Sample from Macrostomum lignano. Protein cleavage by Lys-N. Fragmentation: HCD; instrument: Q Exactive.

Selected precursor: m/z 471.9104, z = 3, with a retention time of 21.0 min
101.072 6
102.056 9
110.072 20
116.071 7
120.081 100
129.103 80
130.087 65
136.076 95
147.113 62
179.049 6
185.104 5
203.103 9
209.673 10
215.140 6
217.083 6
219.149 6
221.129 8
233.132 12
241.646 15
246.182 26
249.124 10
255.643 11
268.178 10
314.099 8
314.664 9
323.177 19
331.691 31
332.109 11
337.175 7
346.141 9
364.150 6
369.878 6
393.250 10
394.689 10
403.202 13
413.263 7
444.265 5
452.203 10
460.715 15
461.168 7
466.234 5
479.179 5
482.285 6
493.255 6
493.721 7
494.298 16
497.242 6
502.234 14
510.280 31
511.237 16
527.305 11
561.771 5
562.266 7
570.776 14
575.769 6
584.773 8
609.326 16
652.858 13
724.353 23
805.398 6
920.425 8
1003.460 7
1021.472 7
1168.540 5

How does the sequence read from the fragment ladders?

Since the precursor at m/z 471.9104 has charge 3+, its neutral mass is 1412.709 Da.

Beginning at water plus a proton (19.018), read the y ions from the C-terminus:
y1 147.113: +128.095 = K
y2 246.182: +99.069 = V
y3 393.250: +147.068 = F
y4 494.298: +101.048 = T
y5 609.326: +115.028 = D
y6 724.353: +115.027 = D
Subtract the last y ion from the whole peptide (MH+): 689.36 = an unread stretch

b series, read from the N-terminus, beginning at a proton (1.007):
b? 413.263: +412.256 = an unread stretch
b? 527.305: +114.042 = N
b? 805.398: +278.093 = a gap that could be D + Y, or F + M, or M + M(+15.99)
b? 920.425: +115.027 = D
b? 1021.472: +101.047 = T
b? 1168.540: +147.068 = F
From the last b ion up to MH+ less water: 227.17 = a gap that could be K + V

b 527.305 plus y 724.353 differs from the neutral mass plus two protons by 163.07 = Y

The steps fix {412.256}NYDDTFVK, where a mass stands for residues that they leave open.

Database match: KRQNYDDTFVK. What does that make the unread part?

412.256 Da is KRQ, whose residues add up to 412.255.
Calculated mass 1412.705 Da; observed 1412.709 Da.

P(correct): 99%
Assigned peaks: 147.113 (y1), 246.182 (y2), 393.250 (y3), 494.298 (y4), 609.326 (y5), 724.353 (y6), 413.263 (b3), 527.305 (b4), 805.398 (b6), 403.202 (b6 2+), 920.425 (b7), 460.715 (b7 2+), 1021.472 (b8), 511.237 (b8 2+), 1168.540 (b9), 584.773 (b9 2+), 129.103 (y1-H2O), 130.087 (y1-NH3), 268.178 (b2-NH3), 510.280 (b4-NH3), 255.643 (b4-NH3 2+), 337.175 (b5-NH3 2+), 394.689 (b6-NH3 2+), 452.203 (b7-NH3 2+), 1003.460 (b8-H2O), 502.234 (b8-H2O 2+), 575.769 (b9-H2O 2+), 466.234 (parent-NH3 3+), 217.083 (int. DT), 221.129 (int. TF-CO), 249.124 (int. TF), 314.099 (int. DDT-H2O), 332.109 (int. DDT), 346.141 (int. DTF-H2O), 364.150 (int. DTF), 479.179 (int. DDTF), 101.072 (imm. Q), 120.081 (imm. F), 136.076 (imm. Y)